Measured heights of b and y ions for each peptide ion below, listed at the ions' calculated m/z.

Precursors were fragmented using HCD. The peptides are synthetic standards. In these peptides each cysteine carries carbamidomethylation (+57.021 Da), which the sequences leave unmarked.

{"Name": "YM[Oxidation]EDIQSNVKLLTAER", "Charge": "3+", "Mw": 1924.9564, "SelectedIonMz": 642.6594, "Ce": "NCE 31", "peaks": [[175.119, 93, "y1"], [311.106, 189, "b2"], [415.758, 21, "y7 2+"], [440.149, 64, "b3"], [476.246, 140, "y4"], [522.314, 28, "y9 2+"], [555.176, 55, "b4"], [565.830, 110, "y10 2+"], [589.330, 203, "y5"], [629.859, 194, "y11 2+"], [668.260, 21, "b5"], [686.401, 232, "y12 2+"], [702.414, 265, "y6"], [743.915, 313, "y13 2+"], [796.318, 19, "b6"], [808.436, 1000, "y14 2+"], [830.509, 198, "y7"], [881.954, 253, "y15 2+"], [929.578, 31, "y8"], [1043.621, 32, "y9"], [1130.653, 145, "y10"], [1258.711, 34, "y11"]]}

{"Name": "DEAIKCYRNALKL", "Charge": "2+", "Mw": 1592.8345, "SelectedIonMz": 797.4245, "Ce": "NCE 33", "peaks": [[132.102, 41, "y1"], [245.077, 815, "b2"], [260.197, 351, "y2"], [316.114, 1000, "b3"], [373.281, 31, "y3"], [429.198, 65, "b4"], [444.318, 17, "y4"], [575.769, 39, "b9 2+"], [583.329, 129, "y9 2+"], [611.288, 128, "b10 2+"], [639.871, 88, "y10 2+"], [667.830, 109, "b11 2+"], [675.390, 191, "y11 2+"], [714.462, 47, "y6"], [731.877, 363, "b12 2+"], [739.911, 119, "y12 2+"], [877.525, 98, "y7"], [1037.556, 337, "y8"], [1165.651, 315, "y9"], [1278.735, 42, "y10"], [1334.652, 122, "b11"], [1349.772, 28, "y11"]]}

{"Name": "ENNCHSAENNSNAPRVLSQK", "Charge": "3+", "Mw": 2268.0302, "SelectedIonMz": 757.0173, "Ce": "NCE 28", "peaks": [[147.113, 406, "y1"], [244.093, 124, "b2"], [275.171, 36, "y2"], [358.136, 41, "b3"], [362.203, 186, "y3"], [414.259, 61, "y7 2+"], [449.777, 60, "y8 2+"], [518.166, 74, "b4"], [528.694, 41, "b9 2+"], [550.315, 47, "y10 2+"], [585.715, 35, "b10 2+"], [607.336, 44, "y11 2+"], [629.231, 121, "b11 2+"], [655.225, 327, "b5"], [664.357, 273, "y12 2+"], [721.771, 150, "b13 2+"], [728.879, 226, "y13 2+"], [742.257, 67, "b6"], [764.397, 453, "y14 2+"], [807.913, 1000, "y15 2+"], [813.294, 65, "b7"], [827.510, 384, "y7"], [876.443, 927, "y16 2+"], [898.547, 108, "y8"], [942.337, 127, "b8"], [954.424, 200, "b17 2+"], [956.458, 342, "y17 2+"], [997.940, 252, "b18 2+"], [1012.590, 132, "y9"], [1013.480, 127, "y18 2+"], [1056.380, 53, "b9"], [1061.970, 512, "b19 2+"], [1099.622, 53, "y10"]]}

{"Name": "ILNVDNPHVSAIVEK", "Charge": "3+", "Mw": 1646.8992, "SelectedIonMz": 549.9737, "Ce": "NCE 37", "peaks": [[147.113, 1000, "y1"], [227.175, 737, "b2"], [276.155, 679, "y2"], [341.218, 186, "b3"], [375.224, 577, "y3"], [441.756, 527, "y8 2+"], [488.308, 155, "y4"], [490.282, 924, "y9 2+"], [547.304, 97, "y10 2+"], [559.345, 118, "y5"], [604.817, 302, "y11 2+"], [646.377, 806, "y6"], [654.351, 254, "y12 2+"], [711.373, 345, "y13 2+"], [745.445, 592, "y7"], [767.915, 51, "y14 2+"], [882.504, 392, "y8"], [979.557, 916, "y9"], [1093.600, 110, "y10"], [1160.606, 141, "b11"], [1208.627, 310, "y11"]]}

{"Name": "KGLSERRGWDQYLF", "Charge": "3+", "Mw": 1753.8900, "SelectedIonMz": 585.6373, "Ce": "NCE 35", "peaks": [[166.086, 1000, "y1"], [186.124, 21, "b2"], [258.145, 17, "b5 2+"], [279.170, 191, "y2"], [299.208, 10, "b3"], [414.246, 9, "b7 2+"], [515.282, 33, "b5"], [535.796, 23, "b9 2+"], [570.292, 12, "y4"], [593.310, 949, "b10 2+"], [620.815, 13, "y9 2+"], [657.339, 771, "b11 2+"], [728.852, 13, "y11 2+"], [738.871, 599, "b12 2+"], [785.394, 25, "y12 2+"], [795.413, 163, "b13 2+"], [813.905, 179, "y13 2+"]]}

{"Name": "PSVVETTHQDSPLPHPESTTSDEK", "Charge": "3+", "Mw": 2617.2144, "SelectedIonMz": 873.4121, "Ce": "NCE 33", "peaks": [[147.113, 282, "y1"], [185.092, 489, "b2"], [276.155, 409, "y2"], [284.160, 548, "b3"], [383.229, 178, "b4"], [391.182, 46, "y3"], [497.222, 81, "y9 2+"], [512.271, 126, "b5"], [547.759, 38, "b10 2+"], [565.752, 52, "y10 2+"], [579.262, 97, "y5"], [591.275, 80, "b11 2+"], [613.319, 53, "b6"], [614.278, 179, "y11 2+"], [639.802, 84, "b12 2+"], [680.310, 89, "y6"], [696.344, 111, "b13 2+"], [714.367, 43, "b7"], [762.862, 86, "y14 2+"], [767.342, 208, "y7"], [820.376, 45, "y15 2+"], [851.426, 56, "b8"], [896.384, 89, "y8"], [952.935, 70, "y17 2+"], [993.437, 1000, "y9"], [1020.487, 131, "b19 2+"], [1094.511, 151, "b10"], [1114.527, 78, "b21 2+"], [1118.504, 76, "y20 2+"], [1130.496, 101, "y10"], [1181.543, 95, "b11"], [1227.549, 301, "y11"], [1391.680, 152, "b13"]]}